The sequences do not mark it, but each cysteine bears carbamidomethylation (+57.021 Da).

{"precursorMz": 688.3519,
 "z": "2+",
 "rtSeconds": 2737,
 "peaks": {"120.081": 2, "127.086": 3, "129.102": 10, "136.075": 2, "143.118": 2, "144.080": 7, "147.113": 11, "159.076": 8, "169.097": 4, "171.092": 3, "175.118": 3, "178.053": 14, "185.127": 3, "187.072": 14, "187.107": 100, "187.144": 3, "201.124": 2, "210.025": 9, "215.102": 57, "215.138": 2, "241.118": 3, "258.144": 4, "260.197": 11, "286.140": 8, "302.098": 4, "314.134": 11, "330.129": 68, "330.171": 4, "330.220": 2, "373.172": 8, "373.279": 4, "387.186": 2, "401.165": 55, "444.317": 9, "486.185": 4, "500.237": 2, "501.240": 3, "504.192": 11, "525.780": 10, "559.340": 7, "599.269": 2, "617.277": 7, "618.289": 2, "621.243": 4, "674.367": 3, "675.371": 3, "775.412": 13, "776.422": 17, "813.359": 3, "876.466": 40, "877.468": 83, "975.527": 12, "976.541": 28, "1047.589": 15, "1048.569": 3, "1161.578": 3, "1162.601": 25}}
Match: DVDAVTTDDAILK - 99%
Molecular formula: C58H98N14O24
Calculated mass: 1374.6878 Da
Mass error: +1.0 ppm
Intensity explained: 60%
Source protein: ABC transporter substrate-binding protein (RAM_12015, A0A9R0NUI9)
Position in protein: 223-235
Taxon: Amycolatopsis mediterranei
Neutral mass: 1374.689 Da
Labelled peaks: 147.113 y1 | 260.197 y2 | 373.279 y3 | 444.317 y4 | 559.340 y5 | 674.367 y6 | 775.412 y7 | 876.466 y8 | 975.527 y9 | 215.102 b2 | 330.129 b3 | 401.165 b4 | 500.237 b5 | 129.102 y1-H2O | 187.107 a2 | 373.172 a4 | 159.076 int. DA-CO | 185.127 int. AI | 187.072 int. DA | 201.124 int. VT | 286.140 int. VDA | 302.098 int. DDA | 387.186 int. DAVT

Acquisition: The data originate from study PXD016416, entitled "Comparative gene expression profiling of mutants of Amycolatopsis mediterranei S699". Species sampled: Amycolatopsis mediterranei S699. Experimental condition: material: cells. The protease used was trypsin. The mass spectrometer was Q Exactive.